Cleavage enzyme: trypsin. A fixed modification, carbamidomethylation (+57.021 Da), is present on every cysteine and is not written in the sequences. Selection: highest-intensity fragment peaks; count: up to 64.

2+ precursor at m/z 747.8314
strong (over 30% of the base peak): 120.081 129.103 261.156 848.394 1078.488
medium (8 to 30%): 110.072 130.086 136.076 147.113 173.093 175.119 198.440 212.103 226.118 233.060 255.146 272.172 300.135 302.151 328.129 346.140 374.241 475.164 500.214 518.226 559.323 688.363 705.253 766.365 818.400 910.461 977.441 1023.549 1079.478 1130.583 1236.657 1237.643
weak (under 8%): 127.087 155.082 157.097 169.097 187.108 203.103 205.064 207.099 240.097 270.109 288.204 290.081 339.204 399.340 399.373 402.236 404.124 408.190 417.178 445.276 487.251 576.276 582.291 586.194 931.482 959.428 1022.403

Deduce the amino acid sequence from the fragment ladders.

The precursor, m/z 747.8314 with charge state 2+, has neutral mass 1493.648 Da.

Here is the y series, read from the C-terminus and starting from water plus a proton (19.018):
y1 147.113: +128.095 = K
y2 261.156: +114.043 = N
y3 374.241: +113.085 = L/I
y4 445.276: +71.035 = A
y5 559.323: +114.047 = N
y6 688.363: +129.040 = E
y7 848.394: +160.031 = C(+57.02)
y8 977.441: +129.047 = E
y9 1078.488: +101.047 = T
Taking the last y ion from MH+ leaves 416.17 = residues left unassigned

b ions, from the N-terminus, starting at a proton (1.007):
b 346.140: +345.133 = residues left unassigned
b 417.178: +71.038 = A
b 518.226: +101.048 = T

The steps fix [345.133 Da]ATECENALNK, where a mass stands for residues that they leave open. Mass does not tell L from I, so L stands for either.

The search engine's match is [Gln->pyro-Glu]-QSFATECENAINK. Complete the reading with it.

Gap 345.133 -> [Gln->pyro-Glu]-QSF (345.132)
The whole peptide comes to 1493.646 Da, against 1493.648 measured.

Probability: 0.99
Peak assignments: immonium F (120.081) | y1-H2O (129.103) | y1-NH3 (130.086) | y1 (147.113) | int AT-H2O (155.082) | int AT (173.093) | y2 (261.156) | int EC (290.081) | b3-H2O (328.129) | b3 (346.140) | y3 (374.241) | int CEN (404.124) | b4 (417.178) | y4 (445.276) | int CENA (475.164) | b5-H2O (500.214) | b5 (518.226) | y5 (559.323) | y6 (688.363) | y7 (848.394) | y8-H2O (959.428) | y8 (977.441) | y9 (1078.488)